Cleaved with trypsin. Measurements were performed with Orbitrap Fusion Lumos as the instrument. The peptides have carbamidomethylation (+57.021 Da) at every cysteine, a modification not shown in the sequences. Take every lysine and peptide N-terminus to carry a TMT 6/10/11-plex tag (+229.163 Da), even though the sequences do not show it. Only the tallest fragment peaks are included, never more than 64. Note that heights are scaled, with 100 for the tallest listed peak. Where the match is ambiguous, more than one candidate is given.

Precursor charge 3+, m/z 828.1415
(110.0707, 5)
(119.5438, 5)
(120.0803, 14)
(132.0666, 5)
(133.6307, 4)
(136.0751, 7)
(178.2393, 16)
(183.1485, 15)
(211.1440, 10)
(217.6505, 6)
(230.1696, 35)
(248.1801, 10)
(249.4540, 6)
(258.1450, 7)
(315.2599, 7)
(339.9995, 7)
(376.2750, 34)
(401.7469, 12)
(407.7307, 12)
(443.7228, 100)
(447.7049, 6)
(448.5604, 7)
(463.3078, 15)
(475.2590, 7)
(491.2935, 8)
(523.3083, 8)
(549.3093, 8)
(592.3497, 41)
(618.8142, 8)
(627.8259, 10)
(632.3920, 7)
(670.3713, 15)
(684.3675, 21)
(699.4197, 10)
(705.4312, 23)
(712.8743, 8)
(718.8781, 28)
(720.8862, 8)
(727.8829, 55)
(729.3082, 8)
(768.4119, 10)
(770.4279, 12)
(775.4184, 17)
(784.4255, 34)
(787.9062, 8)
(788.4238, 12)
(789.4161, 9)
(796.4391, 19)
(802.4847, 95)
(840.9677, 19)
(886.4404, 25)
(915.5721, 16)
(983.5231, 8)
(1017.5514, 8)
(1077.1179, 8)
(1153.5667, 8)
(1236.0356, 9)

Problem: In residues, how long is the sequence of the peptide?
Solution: It has 18 residues.

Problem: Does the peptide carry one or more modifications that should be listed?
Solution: Negative.

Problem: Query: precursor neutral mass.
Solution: (m/z − 1.00728) × 3 = 2481.403 Da.

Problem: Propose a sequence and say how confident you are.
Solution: QCRPDPLTGLSLLPLSEK 98%

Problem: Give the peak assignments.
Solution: 183.1485 = internal PL-CO, 211.1440 = internal PL, 230.1696 = intact tag, 258.1450 = internal GLS, 376.2750 = y1, 401.7469 = y5 2+, 443.7228 = b5 2+, 592.3497 = y3, 618.8142 = b9-H2O 2+, 627.8259 = b9 2+, 684.3675 = b10 2+, 705.4312 = y4, 718.8781 = b11-H2O 2+, 727.8829 = b11 2+, 775.4184 = b12-H2O 2+, 784.4255 = b12 2+, 802.4847 = y5, 840.9677 = b13 2+, 886.4404 = b5, 915.5721 = y6

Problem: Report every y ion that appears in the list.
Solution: y1, y3, y4, y5 and y6.

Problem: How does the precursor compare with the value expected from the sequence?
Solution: m/z (calc) = 828.1416; error = -0.2 ppm.

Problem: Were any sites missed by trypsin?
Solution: No site was missed.